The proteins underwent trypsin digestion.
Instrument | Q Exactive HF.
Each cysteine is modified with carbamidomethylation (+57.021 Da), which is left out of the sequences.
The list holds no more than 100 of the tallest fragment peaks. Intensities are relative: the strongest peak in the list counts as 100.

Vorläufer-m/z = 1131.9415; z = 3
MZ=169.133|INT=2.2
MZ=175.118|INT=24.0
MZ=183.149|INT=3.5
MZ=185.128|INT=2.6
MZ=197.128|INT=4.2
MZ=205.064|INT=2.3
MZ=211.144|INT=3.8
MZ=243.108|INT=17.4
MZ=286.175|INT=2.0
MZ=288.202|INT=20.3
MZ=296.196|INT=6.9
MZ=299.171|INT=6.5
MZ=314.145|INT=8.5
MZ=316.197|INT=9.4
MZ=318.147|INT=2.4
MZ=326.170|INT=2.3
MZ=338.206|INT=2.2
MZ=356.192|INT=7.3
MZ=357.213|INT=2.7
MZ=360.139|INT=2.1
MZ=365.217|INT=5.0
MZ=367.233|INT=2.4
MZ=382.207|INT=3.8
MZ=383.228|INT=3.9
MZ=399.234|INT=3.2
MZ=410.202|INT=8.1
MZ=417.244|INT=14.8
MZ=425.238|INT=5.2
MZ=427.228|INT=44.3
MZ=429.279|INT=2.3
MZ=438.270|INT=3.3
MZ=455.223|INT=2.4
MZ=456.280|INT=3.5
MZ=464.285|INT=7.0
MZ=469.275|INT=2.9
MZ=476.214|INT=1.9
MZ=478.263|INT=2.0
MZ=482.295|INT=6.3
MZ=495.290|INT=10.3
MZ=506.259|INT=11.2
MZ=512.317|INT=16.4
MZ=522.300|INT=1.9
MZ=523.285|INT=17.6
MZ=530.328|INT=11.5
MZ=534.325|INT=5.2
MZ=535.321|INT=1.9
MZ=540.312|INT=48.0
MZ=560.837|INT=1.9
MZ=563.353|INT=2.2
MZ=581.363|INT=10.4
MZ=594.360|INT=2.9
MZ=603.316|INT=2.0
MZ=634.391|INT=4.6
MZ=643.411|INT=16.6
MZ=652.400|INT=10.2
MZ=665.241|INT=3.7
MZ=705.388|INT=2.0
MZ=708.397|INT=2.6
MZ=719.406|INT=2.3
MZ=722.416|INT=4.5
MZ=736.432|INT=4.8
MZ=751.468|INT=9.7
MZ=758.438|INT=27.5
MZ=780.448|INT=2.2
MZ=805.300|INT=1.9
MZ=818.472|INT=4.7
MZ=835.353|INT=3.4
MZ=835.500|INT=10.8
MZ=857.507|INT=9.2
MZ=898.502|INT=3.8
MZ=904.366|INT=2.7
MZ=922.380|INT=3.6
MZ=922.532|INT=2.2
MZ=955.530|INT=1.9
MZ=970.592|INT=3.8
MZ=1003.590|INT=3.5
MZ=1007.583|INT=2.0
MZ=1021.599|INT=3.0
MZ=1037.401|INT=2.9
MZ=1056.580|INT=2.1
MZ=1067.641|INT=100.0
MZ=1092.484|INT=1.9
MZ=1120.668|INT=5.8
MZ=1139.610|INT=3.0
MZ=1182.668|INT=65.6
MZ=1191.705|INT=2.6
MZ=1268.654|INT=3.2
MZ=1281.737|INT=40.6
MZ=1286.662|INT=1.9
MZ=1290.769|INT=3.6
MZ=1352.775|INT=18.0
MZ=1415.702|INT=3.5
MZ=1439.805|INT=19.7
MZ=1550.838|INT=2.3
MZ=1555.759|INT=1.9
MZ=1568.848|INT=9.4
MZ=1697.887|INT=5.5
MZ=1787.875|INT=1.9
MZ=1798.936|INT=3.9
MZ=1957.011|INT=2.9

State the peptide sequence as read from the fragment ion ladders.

Neutral precursor mass: 3392.803 Da, from m/z 1131.9415 at charge 3+.

y series, read from the C-terminus, starting from water plus a proton (19.018):
y1 175.118: +156.100 = R
y2 288.202: +113.084 = L/I
y3 417.244: +129.042 = E
y4 530.328: +113.084 = L/I
y5 643.411: +113.083 = L/I
y6 758.438: +115.027 = D
y7 857.507: +99.069 = V
y8 970.592: +113.085 = L/I
y9 1067.641: +97.049 = P
y10 1182.668: +115.027 = D
y11 1281.737: +99.069 = V
y12 1352.775: +71.038 = A
y13 1439.805: +87.030 = S
y14 1568.848: +129.043 = E
y15 1697.887: +129.039 = E
y16 1798.936: +101.049 = T
y18 1957.011: +158.075 = a gap that may be A + S, or G + T (this step gives no order)
From the last y ion up to MH+: 1436.80 = a gap that this step does not resolve

Take a proton (1.007) as the start and read the b series from the N-terminus:
b2 185.128: +184.121 = a gap that may be A + L/I (this step gives no order)
b3 299.171: +114.043 = N
b4 427.228: +128.057 = Q
b5 540.312: +113.084 = L/I
b7 736.432: +196.120 = a gap that may be P + V (this step gives no order)
b8 835.500: +99.068 = V
b9 922.532: +87.032 = S
b10 1021.599: +99.067 = V
b11 1120.668: +99.069 = V
b12 1191.705: +71.037 = A
b13 1290.769: +99.064 = V

b 1290.769 plus y 1957.011 differs from the neutral mass plus two protons by 147.04 = M(+15.99)

Sequence with mass gaps: [184.121]NQL[196.120]VSVVAVM[Oxidation][158.075]TEESAVDPLVDLLELR. I and L are not distinguished.

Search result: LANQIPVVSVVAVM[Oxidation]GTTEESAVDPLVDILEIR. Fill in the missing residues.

- LA: calculated 184.121, observed 184.121
- PV: calculated 196.121, observed 196.120
- GT: calculated 158.069, observed 158.075
The peptide's calculated mass is 3392.811 Da.

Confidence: 99%
Peak assignments: y9 (1067.641), y10 (1182.668), b5 (540.312), b4 (427.228), y11 (1281.737), y6 (758.438), y1 (175.118), y2 (288.202), y13 (1439.805), y12 (1352.775), b5-NH3 (523.285), internal-NQ (243.108), y5 (643.411), y4-H2O (512.317), y3 (417.244), y4 (530.328), b8 (835.500), internal-PVVSVV (581.363), y14 (1568.848), y7 (857.507), internal-ANQ (314.145), b4-NH3 (410.202), internal-NQI (356.192), internal-PVV (296.196), b3 (299.171), internal-PVVSV (482.295), b11 (1120.668), y15 (1697.887), internal-VDPL (425.238), y9++ (534.325), b7 (736.432), b8-NH3 (818.472), internal-PV (197.128), internal-PVVS (383.228), y16 (1798.936), internal-IP (211.144), y8 (970.592), b13 (1290.769), b10-H2O (1003.590), internal-IP-CO (183.149), internal-QIPV (438.270), y3-H2O (399.234), b10 (1021.599), y18 (1957.011), internal-SVVA (357.213), b2 (185.128), b12 (1191.705), internal-AVM[Oxidation] (318.147), internal-DPL (326.170), internal-M[Oxidation]G (205.064), y14-H2O (1550.838), b7-NH3 (719.406), b9 (922.532), internal-PV-CO (169.133), internal-TEE (360.139), internal-VVS (286.175), b5-H2O (522.300)